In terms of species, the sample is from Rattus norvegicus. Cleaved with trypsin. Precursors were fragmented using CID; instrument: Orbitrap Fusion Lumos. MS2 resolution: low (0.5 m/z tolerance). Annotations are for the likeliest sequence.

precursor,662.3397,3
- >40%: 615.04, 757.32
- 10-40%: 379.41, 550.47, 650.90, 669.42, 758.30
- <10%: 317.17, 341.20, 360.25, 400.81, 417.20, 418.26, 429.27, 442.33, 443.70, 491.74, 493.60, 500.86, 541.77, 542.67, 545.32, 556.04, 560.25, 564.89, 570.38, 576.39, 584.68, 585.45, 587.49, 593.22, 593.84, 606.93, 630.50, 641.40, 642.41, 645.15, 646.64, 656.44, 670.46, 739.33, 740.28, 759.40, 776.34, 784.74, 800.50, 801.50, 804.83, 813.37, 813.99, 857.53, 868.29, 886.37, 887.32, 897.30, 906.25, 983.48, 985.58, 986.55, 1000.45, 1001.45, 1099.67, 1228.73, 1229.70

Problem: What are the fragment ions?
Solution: 360.25 = y3; 379.41 = y7^2; 417.20 = y4; 418.26 = y4 iso1; 442.33 = b2; 443.70 = y8^2; 500.86 = y9^2; 545.32 = y5; 550.47 = b9^2; 564.89 = y10^2; 570.38 = b4; 593.22 = y11^2; 615.04 = b10^2; 669.42 = b5; 670.46 = b5 iso1; 739.33 = y7-H2O; 757.32 = y7; 758.30 = y7 iso1; 800.50 = b6; 801.50 = b6 iso1; 857.53 = b7; 886.37 = y8; 887.32 = y8 iso1; 985.58 = b8; 986.55 = b8 iso1; 1000.45 = y9; 1001.45 = y9 iso1; 1099.67 = b9; 1228.73 = b10; 1229.70 = b10 iso1

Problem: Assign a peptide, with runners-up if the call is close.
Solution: (tmt)-LVAGVMGQNEPDQGGQR (confident)

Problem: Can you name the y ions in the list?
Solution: y3, y4, y5, y7, y8, y9, y10 and y11.

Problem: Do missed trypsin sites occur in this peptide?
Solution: None.